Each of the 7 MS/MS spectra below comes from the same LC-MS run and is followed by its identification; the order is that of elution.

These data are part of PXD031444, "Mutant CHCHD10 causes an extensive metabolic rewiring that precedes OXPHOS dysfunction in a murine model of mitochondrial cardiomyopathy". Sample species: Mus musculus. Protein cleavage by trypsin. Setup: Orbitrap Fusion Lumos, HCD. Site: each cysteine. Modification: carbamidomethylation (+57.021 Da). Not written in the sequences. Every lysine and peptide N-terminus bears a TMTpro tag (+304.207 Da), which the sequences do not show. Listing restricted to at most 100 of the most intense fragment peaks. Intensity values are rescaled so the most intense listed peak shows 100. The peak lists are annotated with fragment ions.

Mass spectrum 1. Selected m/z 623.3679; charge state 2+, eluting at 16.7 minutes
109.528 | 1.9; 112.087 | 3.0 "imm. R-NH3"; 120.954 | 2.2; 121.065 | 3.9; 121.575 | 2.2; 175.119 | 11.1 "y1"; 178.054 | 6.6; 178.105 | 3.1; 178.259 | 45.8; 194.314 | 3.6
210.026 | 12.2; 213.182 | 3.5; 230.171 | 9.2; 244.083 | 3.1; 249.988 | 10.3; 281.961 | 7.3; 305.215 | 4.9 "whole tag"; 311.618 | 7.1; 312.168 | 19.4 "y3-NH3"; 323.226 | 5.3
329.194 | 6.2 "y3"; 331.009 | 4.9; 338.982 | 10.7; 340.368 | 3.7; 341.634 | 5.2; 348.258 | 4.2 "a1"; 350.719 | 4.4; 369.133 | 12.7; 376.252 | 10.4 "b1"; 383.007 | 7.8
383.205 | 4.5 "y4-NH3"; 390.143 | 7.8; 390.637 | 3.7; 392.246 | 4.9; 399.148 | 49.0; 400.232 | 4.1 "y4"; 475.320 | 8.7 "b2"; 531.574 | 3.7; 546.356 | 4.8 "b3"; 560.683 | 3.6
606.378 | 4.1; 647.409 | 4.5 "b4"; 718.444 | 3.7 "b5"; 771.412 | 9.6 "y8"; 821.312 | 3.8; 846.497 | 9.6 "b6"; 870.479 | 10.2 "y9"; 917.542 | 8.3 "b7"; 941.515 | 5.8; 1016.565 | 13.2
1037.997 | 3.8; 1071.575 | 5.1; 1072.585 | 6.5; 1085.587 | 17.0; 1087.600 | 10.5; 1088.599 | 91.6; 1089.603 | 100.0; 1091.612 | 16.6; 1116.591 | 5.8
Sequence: AVATAQAPGR [0.99]
Modified residues: only the fixed ones
Elemental formula: C47[13C]7H93N15[15N]2O16
Precursor error: +4.1 ppm
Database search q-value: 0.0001
Measured neutral mass: 1244.721 Da

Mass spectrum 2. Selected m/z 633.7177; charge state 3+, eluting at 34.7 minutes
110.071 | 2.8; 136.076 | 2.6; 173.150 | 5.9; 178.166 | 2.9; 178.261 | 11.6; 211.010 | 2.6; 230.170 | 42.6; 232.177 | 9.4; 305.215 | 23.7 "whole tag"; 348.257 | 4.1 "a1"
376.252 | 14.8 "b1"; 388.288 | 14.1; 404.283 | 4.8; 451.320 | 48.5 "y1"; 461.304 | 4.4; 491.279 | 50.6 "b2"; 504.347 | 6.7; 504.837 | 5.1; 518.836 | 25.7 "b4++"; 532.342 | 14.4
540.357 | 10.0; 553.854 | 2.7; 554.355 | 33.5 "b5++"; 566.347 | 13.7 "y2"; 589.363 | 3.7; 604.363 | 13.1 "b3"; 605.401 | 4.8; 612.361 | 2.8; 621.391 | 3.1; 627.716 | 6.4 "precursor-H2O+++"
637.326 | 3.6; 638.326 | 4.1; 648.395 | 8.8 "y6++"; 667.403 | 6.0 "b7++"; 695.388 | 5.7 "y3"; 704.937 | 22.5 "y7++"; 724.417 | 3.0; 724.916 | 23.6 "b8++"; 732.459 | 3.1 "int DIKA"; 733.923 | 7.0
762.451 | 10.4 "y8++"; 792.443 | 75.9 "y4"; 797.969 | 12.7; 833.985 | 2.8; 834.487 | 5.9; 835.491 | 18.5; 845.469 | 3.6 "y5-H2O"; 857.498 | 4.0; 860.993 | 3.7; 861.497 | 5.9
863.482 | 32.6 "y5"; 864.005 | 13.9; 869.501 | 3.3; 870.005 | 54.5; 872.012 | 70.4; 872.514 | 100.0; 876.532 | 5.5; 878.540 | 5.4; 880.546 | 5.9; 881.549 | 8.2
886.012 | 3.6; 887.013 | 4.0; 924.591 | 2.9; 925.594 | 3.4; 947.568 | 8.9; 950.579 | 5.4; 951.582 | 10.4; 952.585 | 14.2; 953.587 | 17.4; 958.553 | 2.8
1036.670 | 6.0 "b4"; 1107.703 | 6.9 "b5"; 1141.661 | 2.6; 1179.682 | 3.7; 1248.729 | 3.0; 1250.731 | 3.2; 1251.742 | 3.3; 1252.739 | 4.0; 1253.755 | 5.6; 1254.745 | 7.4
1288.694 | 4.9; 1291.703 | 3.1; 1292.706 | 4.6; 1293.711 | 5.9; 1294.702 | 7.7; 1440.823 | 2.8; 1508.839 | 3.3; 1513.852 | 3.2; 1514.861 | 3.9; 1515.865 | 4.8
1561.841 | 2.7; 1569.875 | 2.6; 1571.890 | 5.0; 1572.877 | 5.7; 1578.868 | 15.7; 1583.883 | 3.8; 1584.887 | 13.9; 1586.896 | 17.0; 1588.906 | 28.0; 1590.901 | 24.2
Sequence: ADIKAPEDK [0.99]
Modified residues: only the fixed ones
Elemental formula: C66[13C]21H146N14[15N]6O25
Precursor error: +1.0 ppm
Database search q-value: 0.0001
Measured neutral mass: 1898.131 Da

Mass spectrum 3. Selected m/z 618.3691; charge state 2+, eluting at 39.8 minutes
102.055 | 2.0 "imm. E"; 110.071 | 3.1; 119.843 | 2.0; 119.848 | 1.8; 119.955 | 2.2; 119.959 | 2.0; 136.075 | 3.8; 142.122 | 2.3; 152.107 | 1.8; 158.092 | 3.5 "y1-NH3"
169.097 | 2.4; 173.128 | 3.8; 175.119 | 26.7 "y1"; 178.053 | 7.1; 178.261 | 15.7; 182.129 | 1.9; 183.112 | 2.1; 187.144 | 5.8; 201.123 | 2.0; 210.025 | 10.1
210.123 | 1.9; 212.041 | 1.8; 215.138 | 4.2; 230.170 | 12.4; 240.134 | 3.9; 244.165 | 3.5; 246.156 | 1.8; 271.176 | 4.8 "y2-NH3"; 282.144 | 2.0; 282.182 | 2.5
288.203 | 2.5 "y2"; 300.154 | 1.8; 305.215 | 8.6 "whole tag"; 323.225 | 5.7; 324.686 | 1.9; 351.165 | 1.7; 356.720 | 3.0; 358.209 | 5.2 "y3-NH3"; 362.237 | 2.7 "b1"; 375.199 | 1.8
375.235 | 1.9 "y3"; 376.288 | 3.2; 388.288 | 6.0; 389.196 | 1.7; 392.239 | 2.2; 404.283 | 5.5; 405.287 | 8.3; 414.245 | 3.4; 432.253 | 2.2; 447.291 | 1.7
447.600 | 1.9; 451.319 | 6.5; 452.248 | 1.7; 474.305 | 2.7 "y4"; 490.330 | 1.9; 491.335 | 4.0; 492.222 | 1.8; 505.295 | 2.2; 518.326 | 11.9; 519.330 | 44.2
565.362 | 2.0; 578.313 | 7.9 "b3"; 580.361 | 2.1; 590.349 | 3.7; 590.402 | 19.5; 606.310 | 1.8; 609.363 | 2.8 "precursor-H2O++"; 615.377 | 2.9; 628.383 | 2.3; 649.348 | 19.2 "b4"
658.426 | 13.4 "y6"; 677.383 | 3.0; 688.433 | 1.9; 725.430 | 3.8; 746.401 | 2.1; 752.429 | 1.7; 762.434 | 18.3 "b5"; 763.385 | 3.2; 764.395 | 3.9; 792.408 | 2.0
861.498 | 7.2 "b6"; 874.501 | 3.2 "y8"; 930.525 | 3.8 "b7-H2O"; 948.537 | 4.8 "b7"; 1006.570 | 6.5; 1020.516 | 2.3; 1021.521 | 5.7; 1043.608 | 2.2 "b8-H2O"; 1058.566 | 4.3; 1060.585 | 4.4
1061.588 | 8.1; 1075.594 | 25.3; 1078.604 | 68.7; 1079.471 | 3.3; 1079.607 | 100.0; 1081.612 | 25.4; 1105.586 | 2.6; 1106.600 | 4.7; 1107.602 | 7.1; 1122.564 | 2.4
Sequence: GSEAIVSIR [0.99]
Modified residues: only the fixed ones
Elemental formula: C47[13C]7H95N13[15N]2O17
Precursor error: +2.5 ppm
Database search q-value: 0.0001
Measured neutral mass: 1234.724 Da

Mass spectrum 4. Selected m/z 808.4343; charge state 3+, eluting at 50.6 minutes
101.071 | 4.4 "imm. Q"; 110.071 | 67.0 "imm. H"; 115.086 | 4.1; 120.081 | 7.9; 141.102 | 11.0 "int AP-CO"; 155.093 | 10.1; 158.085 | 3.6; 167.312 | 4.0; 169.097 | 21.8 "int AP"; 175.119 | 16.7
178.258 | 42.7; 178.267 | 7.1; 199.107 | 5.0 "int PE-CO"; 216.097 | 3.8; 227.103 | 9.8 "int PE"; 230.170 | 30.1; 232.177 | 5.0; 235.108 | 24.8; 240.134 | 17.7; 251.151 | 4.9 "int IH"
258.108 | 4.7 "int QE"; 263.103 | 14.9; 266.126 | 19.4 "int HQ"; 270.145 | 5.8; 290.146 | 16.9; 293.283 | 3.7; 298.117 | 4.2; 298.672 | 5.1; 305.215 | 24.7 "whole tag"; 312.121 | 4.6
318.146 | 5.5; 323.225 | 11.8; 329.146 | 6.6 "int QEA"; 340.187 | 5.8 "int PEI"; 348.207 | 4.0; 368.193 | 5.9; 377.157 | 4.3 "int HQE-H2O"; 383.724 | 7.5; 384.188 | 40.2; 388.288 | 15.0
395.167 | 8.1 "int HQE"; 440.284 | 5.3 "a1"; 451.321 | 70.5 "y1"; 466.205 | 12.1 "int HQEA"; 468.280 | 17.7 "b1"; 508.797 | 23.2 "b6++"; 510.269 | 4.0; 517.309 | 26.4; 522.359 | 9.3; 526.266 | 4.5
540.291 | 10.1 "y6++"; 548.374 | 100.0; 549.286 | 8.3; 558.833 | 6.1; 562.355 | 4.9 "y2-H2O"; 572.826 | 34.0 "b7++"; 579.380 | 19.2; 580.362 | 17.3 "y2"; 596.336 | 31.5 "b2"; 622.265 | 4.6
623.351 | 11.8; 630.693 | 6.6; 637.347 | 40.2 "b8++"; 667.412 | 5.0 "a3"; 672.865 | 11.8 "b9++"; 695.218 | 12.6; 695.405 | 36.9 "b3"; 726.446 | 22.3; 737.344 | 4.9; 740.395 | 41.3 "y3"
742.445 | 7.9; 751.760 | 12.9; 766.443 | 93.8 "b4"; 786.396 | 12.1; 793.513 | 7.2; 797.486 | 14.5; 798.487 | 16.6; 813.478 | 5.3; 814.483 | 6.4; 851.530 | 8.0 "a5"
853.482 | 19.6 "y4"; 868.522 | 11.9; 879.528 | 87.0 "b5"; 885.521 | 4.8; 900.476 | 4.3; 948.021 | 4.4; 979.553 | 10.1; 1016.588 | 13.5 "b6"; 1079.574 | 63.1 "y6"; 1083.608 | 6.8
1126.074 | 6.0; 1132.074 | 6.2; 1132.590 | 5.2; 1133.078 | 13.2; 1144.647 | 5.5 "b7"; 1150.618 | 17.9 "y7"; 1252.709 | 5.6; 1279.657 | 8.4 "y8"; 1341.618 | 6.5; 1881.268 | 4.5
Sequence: YQVAIHQEAPEICEK [0.99]
Modified residues: only the fixed ones
Elemental formula: C95[13C]14H173N23[15N]4O32S
Precursor error: -0.0 ppm
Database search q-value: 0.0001
Measured neutral mass: 2422.281 Da

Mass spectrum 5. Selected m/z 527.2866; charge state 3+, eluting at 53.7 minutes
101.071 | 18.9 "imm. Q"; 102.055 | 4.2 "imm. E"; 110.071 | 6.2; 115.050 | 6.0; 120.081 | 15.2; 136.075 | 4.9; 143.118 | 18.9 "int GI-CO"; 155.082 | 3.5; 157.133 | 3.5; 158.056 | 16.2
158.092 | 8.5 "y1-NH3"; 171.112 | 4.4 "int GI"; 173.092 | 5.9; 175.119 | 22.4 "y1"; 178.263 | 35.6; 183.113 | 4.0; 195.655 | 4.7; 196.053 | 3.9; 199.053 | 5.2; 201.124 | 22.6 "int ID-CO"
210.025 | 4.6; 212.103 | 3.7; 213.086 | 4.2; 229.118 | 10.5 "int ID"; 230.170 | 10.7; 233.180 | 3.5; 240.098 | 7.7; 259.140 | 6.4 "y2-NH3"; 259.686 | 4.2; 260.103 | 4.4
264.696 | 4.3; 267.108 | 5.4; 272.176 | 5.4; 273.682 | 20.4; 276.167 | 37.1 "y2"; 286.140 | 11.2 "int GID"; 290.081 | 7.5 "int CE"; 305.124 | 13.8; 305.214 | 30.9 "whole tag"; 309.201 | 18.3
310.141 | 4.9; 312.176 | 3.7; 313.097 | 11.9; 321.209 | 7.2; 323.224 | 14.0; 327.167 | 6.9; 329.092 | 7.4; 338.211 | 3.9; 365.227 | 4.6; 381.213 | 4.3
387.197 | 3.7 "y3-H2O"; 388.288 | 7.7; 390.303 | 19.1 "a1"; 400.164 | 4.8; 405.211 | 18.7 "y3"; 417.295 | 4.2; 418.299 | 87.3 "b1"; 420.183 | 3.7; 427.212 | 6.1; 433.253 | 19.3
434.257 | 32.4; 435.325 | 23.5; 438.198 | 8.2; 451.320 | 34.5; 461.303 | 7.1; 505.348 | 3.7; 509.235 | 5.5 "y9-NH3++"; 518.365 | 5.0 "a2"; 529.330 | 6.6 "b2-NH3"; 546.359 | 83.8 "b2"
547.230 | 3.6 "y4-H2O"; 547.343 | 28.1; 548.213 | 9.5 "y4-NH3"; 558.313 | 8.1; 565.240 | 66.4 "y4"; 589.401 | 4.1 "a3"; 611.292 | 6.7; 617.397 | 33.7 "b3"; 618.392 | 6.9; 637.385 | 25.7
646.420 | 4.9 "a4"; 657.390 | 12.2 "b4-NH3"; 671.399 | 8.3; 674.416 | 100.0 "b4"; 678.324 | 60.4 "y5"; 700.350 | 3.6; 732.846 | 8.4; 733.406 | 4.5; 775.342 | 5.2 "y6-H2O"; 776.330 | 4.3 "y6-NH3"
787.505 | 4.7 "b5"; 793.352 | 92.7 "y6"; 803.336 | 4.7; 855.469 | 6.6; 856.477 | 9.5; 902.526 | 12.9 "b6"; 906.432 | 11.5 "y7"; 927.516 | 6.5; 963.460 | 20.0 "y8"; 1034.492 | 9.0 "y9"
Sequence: LQAGIDLCETR [0.99]
Modified residues: only the fixed ones
Elemental formula: C60[13C]7H115N17[15N]2O22S
Precursor error: +1.2 ppm
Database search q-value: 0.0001
Measured neutral mass: 1578.838 Da

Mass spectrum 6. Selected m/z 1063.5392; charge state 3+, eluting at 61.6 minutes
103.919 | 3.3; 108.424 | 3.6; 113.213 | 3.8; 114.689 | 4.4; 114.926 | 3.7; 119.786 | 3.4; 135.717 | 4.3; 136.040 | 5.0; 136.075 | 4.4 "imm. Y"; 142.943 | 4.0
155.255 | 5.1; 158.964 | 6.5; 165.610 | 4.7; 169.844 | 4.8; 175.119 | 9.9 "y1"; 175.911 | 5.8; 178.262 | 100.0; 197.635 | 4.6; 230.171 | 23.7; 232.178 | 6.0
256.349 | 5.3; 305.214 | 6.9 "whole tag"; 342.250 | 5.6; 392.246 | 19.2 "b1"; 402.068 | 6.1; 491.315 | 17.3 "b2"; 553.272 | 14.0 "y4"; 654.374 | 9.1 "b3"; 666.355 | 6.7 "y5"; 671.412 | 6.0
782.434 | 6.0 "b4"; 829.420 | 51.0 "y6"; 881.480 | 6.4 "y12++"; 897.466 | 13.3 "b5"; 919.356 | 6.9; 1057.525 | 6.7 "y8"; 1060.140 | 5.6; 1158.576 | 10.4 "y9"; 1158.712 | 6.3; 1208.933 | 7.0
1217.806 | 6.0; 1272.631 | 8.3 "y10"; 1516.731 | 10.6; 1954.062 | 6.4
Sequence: SVYQDNESEAGKNTIDYIYNTR [0.99]
Modified residues: only the fixed ones
Elemental formula: C126[13C]14H216N32[15N]4O48
Precursor error: +1.2 ppm
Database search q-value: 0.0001
Measured neutral mass: 3187.596 Da

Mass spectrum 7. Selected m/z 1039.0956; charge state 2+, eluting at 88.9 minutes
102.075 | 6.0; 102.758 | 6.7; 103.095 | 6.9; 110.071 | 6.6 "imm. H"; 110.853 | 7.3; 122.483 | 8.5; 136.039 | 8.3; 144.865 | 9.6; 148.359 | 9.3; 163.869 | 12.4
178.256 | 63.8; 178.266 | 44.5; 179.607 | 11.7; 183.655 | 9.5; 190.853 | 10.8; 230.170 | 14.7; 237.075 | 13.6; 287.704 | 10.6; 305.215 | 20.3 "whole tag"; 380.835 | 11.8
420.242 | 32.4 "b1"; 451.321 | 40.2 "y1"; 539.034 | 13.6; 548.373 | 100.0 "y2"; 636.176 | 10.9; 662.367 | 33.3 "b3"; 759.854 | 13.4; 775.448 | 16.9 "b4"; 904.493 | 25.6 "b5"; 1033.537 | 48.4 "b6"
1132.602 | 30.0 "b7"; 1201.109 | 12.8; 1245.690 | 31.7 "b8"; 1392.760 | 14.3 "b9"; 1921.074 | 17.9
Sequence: DLEIEEVLFHPK [0.99]
Modified residues: only the fixed ones
Elemental formula: C84[13C]14H155N17[15N]4O27
Precursor error: +0.7 ppm
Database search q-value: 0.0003
Measured neutral mass: 2076.177 Da